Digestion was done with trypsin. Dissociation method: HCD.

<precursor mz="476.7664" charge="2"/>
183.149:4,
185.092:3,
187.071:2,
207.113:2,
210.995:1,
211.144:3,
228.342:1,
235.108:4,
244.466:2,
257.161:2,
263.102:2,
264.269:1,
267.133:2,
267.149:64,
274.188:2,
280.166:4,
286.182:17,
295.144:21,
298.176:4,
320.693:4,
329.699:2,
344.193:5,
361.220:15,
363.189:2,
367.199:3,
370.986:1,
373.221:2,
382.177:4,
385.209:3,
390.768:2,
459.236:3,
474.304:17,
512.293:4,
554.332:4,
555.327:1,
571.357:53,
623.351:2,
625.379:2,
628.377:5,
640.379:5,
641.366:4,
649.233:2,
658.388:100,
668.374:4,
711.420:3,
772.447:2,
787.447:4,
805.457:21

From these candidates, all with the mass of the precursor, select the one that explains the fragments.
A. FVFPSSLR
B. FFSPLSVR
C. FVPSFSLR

B. The b and y ions that match come to 2 for A, 10 for B and 2 for C.

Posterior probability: 99%
Assigned peaks:
y2	274.188
y3	361.220
y4	474.304
y5	571.357
y5++	286.182
y6	658.388
y6++	329.699
y7	805.457
b2	295.144
b3	382.177
y2-NH3	257.161
y3-NH3	344.193
y5-NH3	554.332
y6-H2O	640.379
y6-NH3	641.366
y6-H2O++	320.693
y7-H2O	787.447
a2	267.149
int PL-CO	183.149
int SP	185.092
int FS-CO	207.113
int PL	211.144
int FS	235.108
int SPL-H2O	280.166
int SPL	298.176
int SPLS	385.209